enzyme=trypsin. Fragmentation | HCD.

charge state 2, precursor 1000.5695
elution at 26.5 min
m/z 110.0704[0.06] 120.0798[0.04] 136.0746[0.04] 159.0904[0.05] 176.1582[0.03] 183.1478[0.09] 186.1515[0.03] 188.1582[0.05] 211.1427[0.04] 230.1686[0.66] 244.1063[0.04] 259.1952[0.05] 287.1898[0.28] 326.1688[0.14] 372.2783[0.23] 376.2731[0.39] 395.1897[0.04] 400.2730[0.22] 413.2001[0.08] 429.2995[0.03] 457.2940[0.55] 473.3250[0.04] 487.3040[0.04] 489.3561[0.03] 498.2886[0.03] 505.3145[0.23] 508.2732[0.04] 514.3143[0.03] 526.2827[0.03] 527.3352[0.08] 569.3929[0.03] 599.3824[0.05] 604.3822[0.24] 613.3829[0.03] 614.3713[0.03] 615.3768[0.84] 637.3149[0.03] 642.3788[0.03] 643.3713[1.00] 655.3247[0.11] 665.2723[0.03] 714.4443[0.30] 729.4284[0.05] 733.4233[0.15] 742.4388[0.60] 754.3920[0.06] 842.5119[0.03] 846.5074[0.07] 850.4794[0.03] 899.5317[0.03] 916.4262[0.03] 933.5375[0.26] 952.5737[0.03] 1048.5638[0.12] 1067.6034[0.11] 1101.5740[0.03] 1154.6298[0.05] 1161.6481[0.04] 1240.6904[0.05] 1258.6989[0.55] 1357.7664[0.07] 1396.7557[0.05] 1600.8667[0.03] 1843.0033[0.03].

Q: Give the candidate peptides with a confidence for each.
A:
- (+229.16)-GIGWVPIDSLEVEK(+229.16) | 0.99

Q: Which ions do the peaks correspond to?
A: imm(W) (159.0904) | PI-CO internal (183.1478) | PI internal (211.1427) | cleaved tag (230.1686) | GW internal (244.1063) | a1 (259.1952) | b1 (287.1898) | PID internal (326.1688) | a2 (372.2783) | y1 (376.2731) | b2 (400.2730) | PIDS internal (413.2001) | a3 (429.2995) | b3 (457.2940) | y2-H2O (487.3040) | y2 (505.3145) | PIDSL internal (526.2827) | y3 (604.3822) | a4 (615.3768) | b4 (643.3713) | PIDSLE internal (655.3247) | a5 (714.4443) | y4 (733.4233) | b5 (742.4388) | y5 (846.5074) | y6 (933.5375) | b7 (952.5737) | y7 (1048.5638) | b8 (1067.6034) | b9 (1154.6298) | y8 (1161.6481) | y9-H2O (1240.6904) | y9 (1258.6989) | y10 (1357.7664) | b11 (1396.7557) | y12 (1600.8667)